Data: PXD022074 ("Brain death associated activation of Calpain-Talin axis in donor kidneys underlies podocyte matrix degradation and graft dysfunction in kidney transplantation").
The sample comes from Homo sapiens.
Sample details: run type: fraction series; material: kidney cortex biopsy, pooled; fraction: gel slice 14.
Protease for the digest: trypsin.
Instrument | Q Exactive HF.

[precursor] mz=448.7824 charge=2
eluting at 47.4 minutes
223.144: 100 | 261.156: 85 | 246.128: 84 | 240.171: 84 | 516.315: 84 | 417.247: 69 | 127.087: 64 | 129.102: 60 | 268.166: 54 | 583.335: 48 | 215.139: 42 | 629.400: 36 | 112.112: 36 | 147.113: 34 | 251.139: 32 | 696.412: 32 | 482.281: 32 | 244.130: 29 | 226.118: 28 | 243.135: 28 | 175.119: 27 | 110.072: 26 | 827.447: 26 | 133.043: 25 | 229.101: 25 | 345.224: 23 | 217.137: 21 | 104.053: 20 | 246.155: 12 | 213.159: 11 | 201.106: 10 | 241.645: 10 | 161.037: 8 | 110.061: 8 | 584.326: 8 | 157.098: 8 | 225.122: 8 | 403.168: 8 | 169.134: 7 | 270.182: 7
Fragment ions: 127.087 (a1) | 129.102 (y1-18) | 147.113 (y1) | 157.098 (internal VG) | 213.159 (internal IV) | 240.171 (a2) | 244.130 (y2-17) | 251.139 (b2-17) | 261.156 (y2) | 268.166 (b2) | 270.182 (internal IVG) | 417.247 (y4) | 516.315 (y5) | 629.400 (y6)
Shortlist:
* [Delta:H(2)C(2)]-QLIVGVNK (0.80)
* anything else (0.20)
Measured neutral mass: 895.550 Da